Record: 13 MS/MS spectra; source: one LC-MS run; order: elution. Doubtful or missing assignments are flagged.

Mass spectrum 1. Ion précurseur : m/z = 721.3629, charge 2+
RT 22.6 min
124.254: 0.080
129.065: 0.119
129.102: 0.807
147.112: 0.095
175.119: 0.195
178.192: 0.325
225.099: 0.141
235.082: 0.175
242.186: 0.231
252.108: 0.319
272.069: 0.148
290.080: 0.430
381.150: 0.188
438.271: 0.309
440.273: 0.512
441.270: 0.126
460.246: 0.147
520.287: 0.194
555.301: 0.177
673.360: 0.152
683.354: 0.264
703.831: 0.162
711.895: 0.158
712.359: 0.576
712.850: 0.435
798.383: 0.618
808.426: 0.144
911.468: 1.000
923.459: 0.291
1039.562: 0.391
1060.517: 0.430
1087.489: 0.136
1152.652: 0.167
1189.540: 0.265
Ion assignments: y1 +R = 175.119, y3 +HK = 440.273, y4 +D = 555.301, y5 +Q = 683.354, y6 +D = 798.383, y7 +L = 911.468, y8 +K = 1039.562, y8 2+ = 520.287, y9 +L = 1152.652, b2 +EC[Carbamidomethyl] = 290.080, b2-H2O = 272.069, p-H2O 2+ = 712.359, p-NH3 2+ = 712.850, internal LK = 242.186, internal QDH = 381.150
Leading candidate: EC[Carbamidomethyl]LKLDQDHKR, 99%
Mods: carbamidomethylation on C2

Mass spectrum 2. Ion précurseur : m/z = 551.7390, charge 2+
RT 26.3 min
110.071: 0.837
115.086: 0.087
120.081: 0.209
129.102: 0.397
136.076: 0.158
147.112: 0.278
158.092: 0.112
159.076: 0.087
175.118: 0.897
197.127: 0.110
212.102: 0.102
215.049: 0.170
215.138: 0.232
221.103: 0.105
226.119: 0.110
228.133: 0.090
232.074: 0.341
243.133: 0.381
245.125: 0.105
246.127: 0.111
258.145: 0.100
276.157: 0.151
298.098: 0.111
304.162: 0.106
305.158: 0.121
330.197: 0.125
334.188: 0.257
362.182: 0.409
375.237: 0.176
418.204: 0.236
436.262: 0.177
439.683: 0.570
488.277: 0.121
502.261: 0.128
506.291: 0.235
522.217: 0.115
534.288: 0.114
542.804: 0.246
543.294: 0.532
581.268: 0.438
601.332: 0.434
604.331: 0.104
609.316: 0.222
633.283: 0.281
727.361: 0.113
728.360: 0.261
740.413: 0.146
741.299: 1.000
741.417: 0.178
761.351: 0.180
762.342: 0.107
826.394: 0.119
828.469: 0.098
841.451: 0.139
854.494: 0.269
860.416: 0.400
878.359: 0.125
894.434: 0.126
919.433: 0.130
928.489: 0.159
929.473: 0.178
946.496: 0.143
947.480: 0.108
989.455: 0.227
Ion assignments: y1 +R = 175.118, y2 +E = 304.162, y3 +N = 418.204, y4 +Y = 581.268, y5 +C[Carbamidomethyl] = 741.299, y6 +H = 878.359, y6 2+ = 439.683, b3 +[Gln->pyro-Glu]-QLH = 362.182, b4 +C[Carbamidomethyl] = 522.217, y1-NH3 = 158.092, a2 = 197.127, a3 = 334.188, imm(H) = 110.071, imm(Y) = 136.076
Leading candidate: [Gln->pyro-Glu]-QLHC[Carbamidomethyl]YNER, 99%
Mods: cyclisation to pyroglutamate on the N-terminus and carbamidomethylation on C4

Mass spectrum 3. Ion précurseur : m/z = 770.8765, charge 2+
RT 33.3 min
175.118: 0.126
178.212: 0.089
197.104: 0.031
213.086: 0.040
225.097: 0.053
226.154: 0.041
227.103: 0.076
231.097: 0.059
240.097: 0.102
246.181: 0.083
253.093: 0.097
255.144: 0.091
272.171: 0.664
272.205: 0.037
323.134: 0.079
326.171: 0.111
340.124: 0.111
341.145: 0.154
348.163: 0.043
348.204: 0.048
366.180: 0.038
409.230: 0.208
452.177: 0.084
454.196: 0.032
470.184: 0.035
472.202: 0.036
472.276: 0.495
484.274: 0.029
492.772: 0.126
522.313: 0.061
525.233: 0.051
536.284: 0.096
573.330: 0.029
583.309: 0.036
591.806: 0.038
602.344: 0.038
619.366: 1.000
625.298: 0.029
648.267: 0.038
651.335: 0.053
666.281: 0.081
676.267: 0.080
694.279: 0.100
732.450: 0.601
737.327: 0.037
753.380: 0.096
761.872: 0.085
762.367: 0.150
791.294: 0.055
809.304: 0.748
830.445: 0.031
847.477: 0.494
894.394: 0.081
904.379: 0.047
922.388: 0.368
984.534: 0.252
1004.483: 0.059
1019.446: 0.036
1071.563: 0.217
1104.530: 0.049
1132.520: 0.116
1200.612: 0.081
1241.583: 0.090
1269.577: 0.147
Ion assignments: y1 +R = 175.118, y2 +P = 272.171, y3 +H = 409.230, y4 +L = 522.313, y5 +P = 619.366, y6 +L = 732.450, y7 +D = 847.477, y8 +H = 984.534, y8 2+ = 492.772, y9 +S = 1071.563, y9 2+ = 536.284, y10 +E = 1200.612, y11 2+ +T = 651.335, b2 +[Gln->pyro-Glu]-QQ = 240.097, b3 +T = 341.145, b4 +E = 470.184, b6 +SH = 694.279, b7 +D = 809.304, b8 +L = 922.388, b9 +P = 1019.446, b10 +L = 1132.520, b11 +H = 1269.577, y2-NH3 = 255.144, y5-NH3 = 602.344, y7-NH3 = 830.445, y10-H2O 2+ = 591.806, b3-H2O = 323.134, b4-H2O = 452.177, b6-H2O = 676.267, b7-H2O = 791.294, b8-H2O = 904.379, a6 = 666.281, a8 = 894.394, a10 = 1104.530, a11 = 1241.583, p-H2O 2+ = 761.872, p-NH3 2+ = 762.367, internal SH-CO = 197.104, internal TE-H2O = 213.086, internal SH = 225.097, internal TE = 231.097, internal HD = 253.093, internal DLP = 326.171, internal SHD = 340.124, internal PLH = 348.204
Leading candidate: [Gln->pyro-Glu]-QQTESHDLPLHPR, 99%
Mods: cyclisation to pyroglutamate on the N-terminus

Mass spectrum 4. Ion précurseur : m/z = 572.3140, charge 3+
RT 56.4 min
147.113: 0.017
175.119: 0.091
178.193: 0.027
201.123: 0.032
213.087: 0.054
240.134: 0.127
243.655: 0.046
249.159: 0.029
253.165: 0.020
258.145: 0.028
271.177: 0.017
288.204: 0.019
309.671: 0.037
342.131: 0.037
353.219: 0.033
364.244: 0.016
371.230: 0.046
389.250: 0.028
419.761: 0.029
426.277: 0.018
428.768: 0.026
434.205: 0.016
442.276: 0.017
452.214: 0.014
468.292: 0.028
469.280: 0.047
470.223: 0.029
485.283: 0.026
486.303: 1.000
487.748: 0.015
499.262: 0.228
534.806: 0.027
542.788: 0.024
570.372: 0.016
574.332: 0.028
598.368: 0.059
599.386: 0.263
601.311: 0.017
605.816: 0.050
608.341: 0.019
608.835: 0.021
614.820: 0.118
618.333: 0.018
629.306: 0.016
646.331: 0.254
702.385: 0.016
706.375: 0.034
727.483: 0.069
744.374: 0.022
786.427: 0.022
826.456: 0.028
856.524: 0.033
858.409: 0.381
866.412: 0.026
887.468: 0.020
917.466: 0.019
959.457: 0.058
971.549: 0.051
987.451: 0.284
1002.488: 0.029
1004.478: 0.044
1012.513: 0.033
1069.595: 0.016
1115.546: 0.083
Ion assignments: y1 +R = 175.119, y2 +L = 288.204, y3 +T = 389.250, y4 +P = 486.303, y4 2+ = 243.655, y5 +I = 599.386, y6 +K = 727.483, y6 2+ = 364.244, y7 +E = 856.524, y7 2+ = 428.768, y8 +D = 971.549, y9 2+ +P = 534.806, y10 2+ +F = 608.341, b4 = 499.262, b5 +F = 646.331, b7 +PD = 858.409, b8 +E = 987.451, b9 +K = 1115.546, b10 2+ +I = 614.820, y2-NH3 = 271.177, y4-H2O = 468.292, y4-NH3 = 469.280, y7-H2O 2+ = 419.761, b2-NH3 = 253.165, b5-NH3 = 629.306, b10-H2O 2+ = 605.816, a5 = 618.333, a8 = 959.457, internal PD = 213.087, internal EK-H2O = 240.134, internal EK = 258.145, internal PDE = 342.131, internal EKI-H2O = 353.219, internal EKI = 371.230, internal PDEK = 470.223
Leading candidate: LRNDFPDEKIPTLR via the M+1 peak, 90%
Mods: none

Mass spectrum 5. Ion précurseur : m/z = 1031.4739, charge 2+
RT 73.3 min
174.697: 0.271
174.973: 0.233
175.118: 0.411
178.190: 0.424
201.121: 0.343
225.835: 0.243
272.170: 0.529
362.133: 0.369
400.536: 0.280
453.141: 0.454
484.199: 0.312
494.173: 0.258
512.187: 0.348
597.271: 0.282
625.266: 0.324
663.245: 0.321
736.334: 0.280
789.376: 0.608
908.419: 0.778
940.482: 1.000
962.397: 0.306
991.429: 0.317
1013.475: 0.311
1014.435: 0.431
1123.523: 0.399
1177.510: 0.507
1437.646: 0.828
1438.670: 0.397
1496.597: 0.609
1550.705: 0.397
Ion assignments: y1 +R = 175.118, y2 +P = 272.170, y6 = 789.376, y8 +SD = 991.429, y9 +W = 1177.510, y11 +LF = 1437.646, b4 = 512.187, b5 +L = 625.266, b4-H2O = 494.173, a5 = 597.271
Leading candidate: MNEHLLFWSDWGHHPR, 90%
Mods: none

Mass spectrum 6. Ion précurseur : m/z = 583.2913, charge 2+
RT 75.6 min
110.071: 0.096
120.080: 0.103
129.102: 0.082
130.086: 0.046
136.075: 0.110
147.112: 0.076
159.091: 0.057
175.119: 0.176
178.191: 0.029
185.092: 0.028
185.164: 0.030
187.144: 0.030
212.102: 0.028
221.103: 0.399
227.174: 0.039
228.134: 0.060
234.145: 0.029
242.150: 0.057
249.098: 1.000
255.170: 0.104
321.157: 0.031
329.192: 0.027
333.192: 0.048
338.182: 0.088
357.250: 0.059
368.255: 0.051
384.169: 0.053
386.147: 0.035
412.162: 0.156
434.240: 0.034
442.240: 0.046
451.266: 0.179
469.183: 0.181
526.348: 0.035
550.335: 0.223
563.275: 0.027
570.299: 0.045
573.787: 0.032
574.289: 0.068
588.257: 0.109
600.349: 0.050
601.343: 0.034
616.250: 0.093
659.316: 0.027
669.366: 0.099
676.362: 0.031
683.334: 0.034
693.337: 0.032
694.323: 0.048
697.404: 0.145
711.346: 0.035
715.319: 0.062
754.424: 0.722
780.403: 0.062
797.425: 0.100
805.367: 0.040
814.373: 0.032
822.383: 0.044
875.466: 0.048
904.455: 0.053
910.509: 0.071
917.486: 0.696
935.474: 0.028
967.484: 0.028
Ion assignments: y1 +R = 175.119, y2 +Y = 338.182, y3 +L = 451.266, y4 +V = 550.335, y5 +F = 697.404, y6 +G = 754.424, y7 +Y = 917.486, b2 +[Gln->pyro-Glu]-QH = 249.098, b3 +Y = 412.162, b4 +G = 469.183, b5 +F = 616.250, b6 +V = 715.319, y2-NH3 = 321.157, y3-NH3 = 434.240, a2 = 221.103, a3 = 384.169, a5 = 588.257, p-H2O 2+ = 574.289, imm(H) = 110.071, imm(F) = 120.080, imm(Y) = 136.075
Leading candidate: [Gln->pyro-Glu]-QHYGFVLYR, 99%
Mods: cyclisation to pyroglutamate on the N-terminus

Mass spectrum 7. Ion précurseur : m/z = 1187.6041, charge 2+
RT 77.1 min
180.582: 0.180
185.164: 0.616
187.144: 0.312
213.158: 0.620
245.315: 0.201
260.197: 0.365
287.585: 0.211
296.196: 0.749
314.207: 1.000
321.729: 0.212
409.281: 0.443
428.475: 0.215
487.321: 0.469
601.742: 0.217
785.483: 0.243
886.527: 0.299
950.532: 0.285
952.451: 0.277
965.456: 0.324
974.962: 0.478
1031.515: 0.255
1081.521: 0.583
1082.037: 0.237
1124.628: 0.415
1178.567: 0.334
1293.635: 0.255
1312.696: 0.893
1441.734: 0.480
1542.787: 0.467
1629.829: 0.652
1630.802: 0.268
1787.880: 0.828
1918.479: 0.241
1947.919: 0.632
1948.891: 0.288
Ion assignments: y2 +LK = 260.197, y4 +NL = 487.321, y7 +QAV = 785.483, y8 +T = 886.527, y10 +TH = 1124.628, y12 +GM = 1312.696, y13 +E = 1441.734, y14 +T = 1542.787, y15 +S = 1629.829, y17 +GT = 1787.880, y18 +C[Carbamidomethyl] = 1947.919, y20 2+ +TI = 1081.521, b2 +IV = 213.158, b3 +T = 314.207, y18-H2O 2+ = 965.456, b3-H2O = 296.196, b4-H2O = 409.281, a2 = 185.164
Leading candidate: IVTIC[Carbamidomethyl]GTSTEGMTHTQAVNLLK, 99%
Mods: carbamidomethylation on C5

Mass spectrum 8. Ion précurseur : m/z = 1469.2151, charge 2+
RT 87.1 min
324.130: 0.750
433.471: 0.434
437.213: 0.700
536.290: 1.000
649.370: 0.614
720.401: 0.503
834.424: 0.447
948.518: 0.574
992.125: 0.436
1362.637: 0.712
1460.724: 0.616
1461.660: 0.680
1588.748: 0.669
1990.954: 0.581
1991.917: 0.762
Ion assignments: y13 = 1460.724, y15 +AG = 1588.748, b3 +GHE = 324.130, b4 +L = 437.213, b5 +V = 536.290, b6 +L = 649.370, b7 +A = 720.401
Leading candidate: GHELVLANIAESDAGVYTC[Carbamidomethyl]HAANLAGQR, 90%
Mods: carbamidomethylation on C19

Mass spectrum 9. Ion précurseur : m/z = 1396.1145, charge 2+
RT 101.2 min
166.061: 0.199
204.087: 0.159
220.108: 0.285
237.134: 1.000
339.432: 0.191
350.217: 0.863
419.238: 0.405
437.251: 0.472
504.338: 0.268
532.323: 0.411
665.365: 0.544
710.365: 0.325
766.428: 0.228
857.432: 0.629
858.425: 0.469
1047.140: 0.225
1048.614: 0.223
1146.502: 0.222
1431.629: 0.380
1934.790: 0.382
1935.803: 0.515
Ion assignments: y6 = 665.365, y17 = 1934.790, b2 +VH = 237.134, b3 +L = 350.217, b4 +S = 437.251, b6 +IC[Carbamidomethyl] = 710.365, b7 +F = 857.432, b4-H2O = 419.238, b5-H2O = 532.323, y17 iso1 = 1935.803
Leading candidate: VHLSIC[Carbamidomethyl]FPEYDGNNSYDDAGNYIK, 90%
Mods: carbamidomethylation on C6

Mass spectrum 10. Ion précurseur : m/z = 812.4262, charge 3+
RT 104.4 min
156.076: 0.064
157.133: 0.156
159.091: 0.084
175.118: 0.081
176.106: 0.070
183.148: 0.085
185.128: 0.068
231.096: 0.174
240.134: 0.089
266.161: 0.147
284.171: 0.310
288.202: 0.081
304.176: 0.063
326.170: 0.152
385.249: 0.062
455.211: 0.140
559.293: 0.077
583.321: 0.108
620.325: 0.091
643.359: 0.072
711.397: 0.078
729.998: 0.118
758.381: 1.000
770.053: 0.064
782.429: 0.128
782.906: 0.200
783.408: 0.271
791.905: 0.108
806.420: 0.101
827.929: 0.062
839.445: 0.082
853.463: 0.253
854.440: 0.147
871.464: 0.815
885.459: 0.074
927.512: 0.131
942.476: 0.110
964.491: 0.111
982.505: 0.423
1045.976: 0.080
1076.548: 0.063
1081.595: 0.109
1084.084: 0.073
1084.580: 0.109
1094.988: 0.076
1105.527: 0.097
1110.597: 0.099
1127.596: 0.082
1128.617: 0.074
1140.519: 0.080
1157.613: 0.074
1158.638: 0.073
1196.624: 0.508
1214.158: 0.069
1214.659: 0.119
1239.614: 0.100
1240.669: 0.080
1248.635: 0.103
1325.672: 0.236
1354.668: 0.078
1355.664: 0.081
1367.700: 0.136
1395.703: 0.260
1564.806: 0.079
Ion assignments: y2 +HK = 284.171, y5 +QWL = 711.397, y6 +A = 782.429, y7 +A = 853.463, y8 +E = 982.505, y9 +K = 1110.597, y10 2+ +E = 620.325, y11 +D = 1354.668, y13 +PL = 1564.806, y13 2+ = 782.906, y14 2+ +I = 839.445, b2 +RF = 304.176, b5 +PLE = 643.359, b6 +D = 758.381, b7 +I = 871.464, b9 +PL = 1081.595, b10 +D = 1196.624, b11 +E = 1325.672, b13 2+ +KE = 791.905, b18 2+ = 1076.548, y2-H2O = 266.161, y8-H2O = 964.491, b7-NH3 = 854.440, p-H2O 3+ = 806.420, internal DIP = 326.170, internal PLED = 455.211, imm(W) = 159.091, y13 2+ iso1 = 783.408, y11 iso1 = 1355.664
Leading candidate: RFPLEDIPLDEKEAAQWLHK, 99%
Mods: none

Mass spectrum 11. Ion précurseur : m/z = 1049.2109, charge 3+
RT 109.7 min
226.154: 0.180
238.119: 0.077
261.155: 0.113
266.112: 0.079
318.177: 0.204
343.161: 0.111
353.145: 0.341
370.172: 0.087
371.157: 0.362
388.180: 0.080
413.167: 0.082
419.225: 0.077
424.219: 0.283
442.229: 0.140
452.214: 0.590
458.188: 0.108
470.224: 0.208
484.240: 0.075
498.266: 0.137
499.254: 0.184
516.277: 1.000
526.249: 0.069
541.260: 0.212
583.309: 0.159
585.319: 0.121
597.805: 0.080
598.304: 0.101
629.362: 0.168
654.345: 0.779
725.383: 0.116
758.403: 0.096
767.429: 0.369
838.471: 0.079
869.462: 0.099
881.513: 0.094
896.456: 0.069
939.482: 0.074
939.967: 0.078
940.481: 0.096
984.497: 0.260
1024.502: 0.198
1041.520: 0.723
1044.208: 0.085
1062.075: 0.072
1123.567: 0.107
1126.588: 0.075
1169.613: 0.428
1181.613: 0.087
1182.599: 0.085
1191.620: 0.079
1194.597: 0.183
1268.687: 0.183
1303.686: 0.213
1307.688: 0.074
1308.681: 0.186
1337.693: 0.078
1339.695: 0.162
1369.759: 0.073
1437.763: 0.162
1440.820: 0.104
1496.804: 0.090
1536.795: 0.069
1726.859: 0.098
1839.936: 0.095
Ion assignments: y2 +NK = 261.155, y3 +G = 318.177, y4 +T = 419.225, y5 +P = 516.277, y6 +L = 629.362, y7 +E = 758.403, y9 +PE = 984.497, y10 +G = 1041.520, y11 +K = 1169.613, y11 2+ = 585.319, y12 +V = 1268.687, b4 = 371.157, b5 +V = 470.224, b6 +A = 541.260, b10 = 1024.502, b11 +V = 1123.567, b12 +A = 1194.597, b12 2+ = 597.805, b13 +I = 1307.688, b13 2+ = 654.345, b18 2+ = 939.482, y5-H2O = 498.266, y5-NH3 = 499.254, y9-NH3 2+ = 484.240, y22-H2O 2+ = 1181.613, b3-H2O = 266.112, b4-H2O = 353.145, b5-H2O = 452.214, a4 = 343.161, a5 = 442.229, internal PK = 226.154, internal PTGN = 370.172, internal GPEE = 413.167, internal LDDN = 458.188, internal PKEEV = 583.309, b12 2+ iso1 = 598.304
Leading candidate: [Gln->pyro-Glu]-QTASVAPKEEVAILDDNLVKGPEELPTGNK, 99%
Mods: cyclisation to pyroglutamate on the N-terminus

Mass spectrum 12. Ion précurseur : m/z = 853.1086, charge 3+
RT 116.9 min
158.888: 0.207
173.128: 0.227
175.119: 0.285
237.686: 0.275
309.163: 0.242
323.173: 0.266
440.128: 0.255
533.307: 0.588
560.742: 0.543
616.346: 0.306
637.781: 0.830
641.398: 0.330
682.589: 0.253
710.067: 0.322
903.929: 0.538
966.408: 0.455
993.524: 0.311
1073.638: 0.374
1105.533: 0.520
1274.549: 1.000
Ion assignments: y1 +R = 175.119, y10 = 966.408, y12 2+ +PG = 560.742, y14 +PG = 1274.549, y14 2+ = 637.781, y20 2+ = 903.929, b12 = 1073.638, internal PPGA = 323.173, internal PLPPGA = 533.307
Leading candidate: LGLLGSPLPPGAPLPGPGSGSGSAC[Carbamidomethyl]GQR, 60%

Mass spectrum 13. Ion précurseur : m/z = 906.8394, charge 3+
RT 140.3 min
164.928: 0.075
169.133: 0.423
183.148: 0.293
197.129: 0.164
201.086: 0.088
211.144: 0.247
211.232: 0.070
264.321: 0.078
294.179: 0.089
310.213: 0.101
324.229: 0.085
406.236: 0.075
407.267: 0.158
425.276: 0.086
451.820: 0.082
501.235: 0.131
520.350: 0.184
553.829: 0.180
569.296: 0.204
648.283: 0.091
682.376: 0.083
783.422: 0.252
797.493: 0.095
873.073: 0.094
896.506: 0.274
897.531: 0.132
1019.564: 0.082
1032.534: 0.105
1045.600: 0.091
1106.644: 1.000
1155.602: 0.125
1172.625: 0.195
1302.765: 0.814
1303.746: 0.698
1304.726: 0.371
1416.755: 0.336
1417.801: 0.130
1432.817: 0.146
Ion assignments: y4 = 406.236, y5 +Y = 569.296, y6 +I = 682.376, y7 +T = 783.422, y8 +L = 896.506, y10 +PL = 1106.644, y10 2+ = 553.829, y12 +PV = 1302.765, b8 = 797.493, b13 = 1172.625, b15 +ML = 1416.755, b13-NH3 = 1155.602, internal PV-CO = 169.133, internal LP-CO = 183.148, internal PV = 197.129, internal LP = 211.144, internal PVP = 294.179, internal LPV = 310.213, internal PLL = 324.229, internal LPVP = 407.267, internal PLLT = 425.276, internal PVPLL = 520.350
Leading candidate: SKGAILNISSGSGMLPVPLLTIYSATK, 90%
Mods: none

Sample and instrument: Sample origin: Homo sapiens. Recorded for this sample: material: retinal pigment epithelium, organelle-enriched fraction; clinical group: early AMD (Minnesota Grading System stage 2). Peptides were produced with trypsin as the protease. Instrument used: Orbitrap Fusion Lumos.